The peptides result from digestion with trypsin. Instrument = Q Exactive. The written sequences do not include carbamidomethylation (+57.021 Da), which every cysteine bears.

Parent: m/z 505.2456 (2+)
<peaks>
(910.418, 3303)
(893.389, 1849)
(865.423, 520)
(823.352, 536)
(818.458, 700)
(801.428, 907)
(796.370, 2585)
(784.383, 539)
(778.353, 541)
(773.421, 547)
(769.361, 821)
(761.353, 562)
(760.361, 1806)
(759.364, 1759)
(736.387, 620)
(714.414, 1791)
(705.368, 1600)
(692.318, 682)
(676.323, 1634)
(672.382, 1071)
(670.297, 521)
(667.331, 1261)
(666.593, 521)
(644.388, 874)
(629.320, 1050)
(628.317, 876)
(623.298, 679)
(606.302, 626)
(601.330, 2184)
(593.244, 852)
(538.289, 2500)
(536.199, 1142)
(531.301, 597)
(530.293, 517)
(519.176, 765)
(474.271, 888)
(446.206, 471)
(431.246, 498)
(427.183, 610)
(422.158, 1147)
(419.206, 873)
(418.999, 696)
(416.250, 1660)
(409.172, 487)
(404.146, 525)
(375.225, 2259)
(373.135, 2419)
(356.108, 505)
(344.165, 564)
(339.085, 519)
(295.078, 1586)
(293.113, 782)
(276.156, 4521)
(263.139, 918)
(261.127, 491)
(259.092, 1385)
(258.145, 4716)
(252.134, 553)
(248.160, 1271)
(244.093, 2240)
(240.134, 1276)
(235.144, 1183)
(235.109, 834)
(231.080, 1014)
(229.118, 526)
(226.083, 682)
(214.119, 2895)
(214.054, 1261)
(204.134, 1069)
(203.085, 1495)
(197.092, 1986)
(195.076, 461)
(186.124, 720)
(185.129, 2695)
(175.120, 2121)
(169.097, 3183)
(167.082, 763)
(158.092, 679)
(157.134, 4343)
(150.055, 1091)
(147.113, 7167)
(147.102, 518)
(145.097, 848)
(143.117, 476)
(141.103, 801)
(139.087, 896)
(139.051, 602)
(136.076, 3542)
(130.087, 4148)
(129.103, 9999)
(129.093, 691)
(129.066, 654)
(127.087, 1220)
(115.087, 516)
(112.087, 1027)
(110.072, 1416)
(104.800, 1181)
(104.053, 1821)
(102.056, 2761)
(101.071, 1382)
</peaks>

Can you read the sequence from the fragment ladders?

Precursor at m/z 505.2456 and 2+, hence neutral mass 1008.477 Da.

y series read C-terminus first; origin at water plus a proton (19.018):
y1 147.113: +128.095 = K
y2 276.156: +129.043 = E
y3 375.225: +99.069 = V
y4 538.289: +163.064 = Y
y5 667.331: +129.042 = E
y6 796.370: +129.039 = E
y7 910.418: +114.048 = N
From the final y ion to the whole peptide (MH+): 99.07 = V

The peptide that matches is VNEEYVEK, with a calculated mass of 1008.476 Da.

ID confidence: 99%
Identified fragments:
102.056 imm E
129.103 y1-H2O
130.087 y1-NH3
136.076 imm Y
147.113 y1
186.124 a2
197.092 b2-NH3
214.119 b2
258.145 y2-H2O
276.156 y2
373.135 NEE internal
375.225 y3
404.146 EEY-H2O internal
422.158 EEY internal
536.199 NEEY internal
538.289 y4
667.331 y5
796.370 y6
893.389 y7-NH3
910.418 y7